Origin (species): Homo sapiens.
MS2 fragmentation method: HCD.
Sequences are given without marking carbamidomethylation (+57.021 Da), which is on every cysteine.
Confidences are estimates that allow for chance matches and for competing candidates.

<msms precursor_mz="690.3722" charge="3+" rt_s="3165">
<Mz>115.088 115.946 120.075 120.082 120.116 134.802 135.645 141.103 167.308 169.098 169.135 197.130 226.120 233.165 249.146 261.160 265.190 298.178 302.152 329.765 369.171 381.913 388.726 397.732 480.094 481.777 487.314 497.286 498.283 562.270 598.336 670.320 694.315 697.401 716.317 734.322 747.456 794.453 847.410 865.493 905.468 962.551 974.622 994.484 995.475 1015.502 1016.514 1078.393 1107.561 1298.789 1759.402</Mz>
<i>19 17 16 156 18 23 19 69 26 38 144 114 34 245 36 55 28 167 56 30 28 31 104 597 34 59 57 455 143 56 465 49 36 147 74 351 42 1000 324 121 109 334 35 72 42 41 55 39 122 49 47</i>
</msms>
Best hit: FLPGFLM[Oxidation]GDLPAPVTPQPR - 0.90
Molecular formula: C97H149N23O25S
Matched intensity: 72%
Protein: Nucleoporin NUP35 (NUP35, Q8NFH5)
Protein positions: 34-52
Neutral mass: 2068.095 Da
Order not shown by the fragments: F1-L2, P3-D9, P16-R19
Annotation:
497.286: y4
249.146: y4 2+
598.336: y5
697.401: y6
794.453: y7
397.732: y7 2+
865.493: y8
962.551: y9
481.777: y9 2+
261.160: b2
994.484: b9
1107.561: b10
388.726: y7-H2O 2+
233.165: a2
141.103: int. PA-CO
169.098: int. PA
169.135: int. PV-CO
197.130: int. PV
226.120: int. PQ
298.178: int. PVT
302.152: int. PGF
562.270: int. PGFLM[Oxidation]
120.082: imm. F